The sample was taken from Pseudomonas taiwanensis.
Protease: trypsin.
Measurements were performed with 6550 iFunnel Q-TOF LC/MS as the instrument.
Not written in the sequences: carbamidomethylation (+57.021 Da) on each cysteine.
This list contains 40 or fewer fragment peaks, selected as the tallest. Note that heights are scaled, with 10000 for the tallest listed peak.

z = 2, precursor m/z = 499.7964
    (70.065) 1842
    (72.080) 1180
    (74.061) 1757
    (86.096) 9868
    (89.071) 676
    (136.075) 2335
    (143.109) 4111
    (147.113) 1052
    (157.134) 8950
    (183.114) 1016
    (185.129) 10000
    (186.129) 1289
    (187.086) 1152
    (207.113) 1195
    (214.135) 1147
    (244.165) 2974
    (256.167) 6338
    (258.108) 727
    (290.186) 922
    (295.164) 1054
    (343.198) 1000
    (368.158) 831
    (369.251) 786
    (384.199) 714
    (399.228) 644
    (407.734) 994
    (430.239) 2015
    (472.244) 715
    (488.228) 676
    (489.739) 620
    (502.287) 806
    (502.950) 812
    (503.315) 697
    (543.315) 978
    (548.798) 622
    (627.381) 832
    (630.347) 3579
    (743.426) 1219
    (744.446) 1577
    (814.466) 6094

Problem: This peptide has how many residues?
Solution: Residues: 10.

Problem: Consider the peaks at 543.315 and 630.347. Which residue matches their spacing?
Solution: The two peaks differ by 87.032; this matches serine (S), residue mass 87.032.

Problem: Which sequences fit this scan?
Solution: AIALSIGEPK (0.99)

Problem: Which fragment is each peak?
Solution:
147.11 y1
244.17 y2
543.32 y5
630.35 y6
743.43 y7
814.47 y8
407.73 y8++
185.13 b2
256.17 b3
369.25 b4
399.23 y8-NH3++
157.13 a2
70.07 imm P
86.10 imm L/I